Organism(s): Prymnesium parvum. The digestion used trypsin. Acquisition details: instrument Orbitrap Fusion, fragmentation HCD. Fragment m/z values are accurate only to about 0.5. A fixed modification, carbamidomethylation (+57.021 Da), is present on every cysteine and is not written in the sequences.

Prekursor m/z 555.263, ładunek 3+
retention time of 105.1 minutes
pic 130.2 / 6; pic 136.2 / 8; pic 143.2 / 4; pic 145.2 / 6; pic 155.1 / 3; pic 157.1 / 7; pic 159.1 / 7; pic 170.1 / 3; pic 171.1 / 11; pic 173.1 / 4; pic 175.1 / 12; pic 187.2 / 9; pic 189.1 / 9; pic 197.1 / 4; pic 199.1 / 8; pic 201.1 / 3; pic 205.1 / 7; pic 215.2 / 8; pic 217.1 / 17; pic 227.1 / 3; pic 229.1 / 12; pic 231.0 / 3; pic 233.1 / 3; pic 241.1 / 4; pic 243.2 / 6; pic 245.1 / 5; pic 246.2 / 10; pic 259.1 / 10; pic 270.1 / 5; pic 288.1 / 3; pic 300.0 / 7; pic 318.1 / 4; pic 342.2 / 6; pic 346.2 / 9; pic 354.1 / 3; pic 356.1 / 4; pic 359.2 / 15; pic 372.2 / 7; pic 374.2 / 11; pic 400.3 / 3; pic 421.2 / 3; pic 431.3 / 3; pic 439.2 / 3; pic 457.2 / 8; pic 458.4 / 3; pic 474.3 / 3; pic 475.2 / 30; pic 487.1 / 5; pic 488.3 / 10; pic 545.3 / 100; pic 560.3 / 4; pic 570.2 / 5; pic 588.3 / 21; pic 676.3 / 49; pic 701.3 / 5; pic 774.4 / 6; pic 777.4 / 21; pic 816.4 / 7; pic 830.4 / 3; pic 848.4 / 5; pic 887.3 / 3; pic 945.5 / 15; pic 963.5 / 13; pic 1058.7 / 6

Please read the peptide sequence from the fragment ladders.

The precursor is at m/z 555.263, its charge is 3+, and its neutral mass is 1662.767 Da.

Start at 19.018 (water plus a proton) and follow the y series from the C-terminus:
y1 175.1: +156.1 = R
y2 246.2: +71.1 = A
y3 359.2: +113.0 = L/I
y4 488.3: +129.1 = E
y5 545.3: +57.0 = G
y6 676.3: +131.0 = M
y7 777.4: +101.1 = T
y8 848.4: +71.0 = A
y9 963.5: +115.1 = D
Between the last y ion and the whole peptide (MH+): 700.3 = a gap, left open

Take a proton (1.007) as the start and read the b series from the N-terminus:
b2 217.1: +216.1 = a gap that fits D + T, or E + S (order open)
b3 346.2: +129.1 = E
b4 475.2: +129.0 = E
b5 588.3: +113.1 = L/I
b7 816.4: +228.1 = a gap that fits D + L/I, or E + V, or M + P, or N + N (order open)
b8 887.3: +70.9 = A

Between the cleavages of b 588.3 and y 963.5, by the precursor mass: 113.0 = L/I

So far the sequence reads <216.1>EELLDATMGELAR, with masses in place of the unread parts. Each L may be isoleucine.

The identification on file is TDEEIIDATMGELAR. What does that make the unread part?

The gap of 216.1 is TD, calculated 216.075.
The peptide's calculated mass is 1662.777 Da.

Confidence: near certain
Peak labels: 175.1 -> y1 | 246.2 -> y2 | 359.2 -> y3 | 488.3 -> y4 | 545.3 -> y5 | 676.3 -> y6 | 777.4 -> y7 | 848.4 -> y8 | 963.5 -> y9 | 217.1 -> b2 | 346.2 -> b3 | 475.2 -> b4 | 588.3 -> b5 | 816.4 -> b7 | 887.3 -> b8 | 157.1 -> y1-H2O | 342.2 -> y3-NH3 | 945.5 -> y9-H2O | 199.1 -> b2-H2O | 457.2 -> b4-H2O | 189.1 -> a2 | 318.1 -> a3 | 229.1 -> y2-NH3 or b4-H2O(2+)